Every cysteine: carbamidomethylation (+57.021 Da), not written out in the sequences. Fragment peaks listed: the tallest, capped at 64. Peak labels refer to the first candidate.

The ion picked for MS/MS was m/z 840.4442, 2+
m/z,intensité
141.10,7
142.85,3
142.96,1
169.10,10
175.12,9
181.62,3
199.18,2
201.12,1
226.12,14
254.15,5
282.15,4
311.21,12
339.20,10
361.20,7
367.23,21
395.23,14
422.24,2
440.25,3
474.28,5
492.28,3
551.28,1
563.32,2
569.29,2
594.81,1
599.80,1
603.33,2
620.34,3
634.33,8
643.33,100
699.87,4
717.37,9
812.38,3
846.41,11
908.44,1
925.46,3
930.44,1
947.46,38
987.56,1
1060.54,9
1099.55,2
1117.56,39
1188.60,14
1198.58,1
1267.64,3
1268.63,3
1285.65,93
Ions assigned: y11++ at 643.33 | y11 at 1285.65 | y9 at 1117.56 | y7 at 947.46 | a4 at 367.23 | y10 at 1188.60 | int. PAG at 226.12 | b4 at 395.23 | y6 at 846.41 | int. IPAG at 339.20 | int. PA at 169.10 | y5 at 717.37 | y8 at 1060.54 | y1 at 175.12 | y11-H2O++ at 634.33 | int. PA-CO at 141.10 | y2 at 361.20 | a3 at 254.15 | y3 at 474.28 | y12++ at 699.87 | b3 at 282.15 | int. PAGLT at 440.25 | y11-NH3 at 1268.63 | b5 at 492.28 | y11-H2O at 1267.64 | b7 at 620.34 | y4 at 603.33 | y9-H2O at 1099.55 | b6 at 563.32 | int. PAGLTE at 569.29 | y10++ at 594.81 | y7-NH3 at 930.44
What it could be:
#1 [-17.0265]-QGIIPAGLTENELWR: firm
Modified residues: cyclisation to pyroglutamate on the N-terminus | Calculated monoisotopic mass: 1678.8679 Da | Precursor mass error: +3.6 ppm | Matched intensity: 93% | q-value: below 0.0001 | Precursor neutral mass: 1678.874 Da | Order taken from the database: Q1-I3

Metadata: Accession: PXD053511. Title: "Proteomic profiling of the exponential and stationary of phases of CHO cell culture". The sample was taken from Cricetulus griseus. The sample: strain: CHO-K1GS (non-antibody producing); material: cell pellet; medium: CD FortiCHO with 4 mM L-glutamine; treatment: cycloheximide before harvest; dose: 100 µg/ml for 5 min; time: 96 h (exponential phase). enzyme=trypsin. Measured on Orbitrap Eclipse (HCD).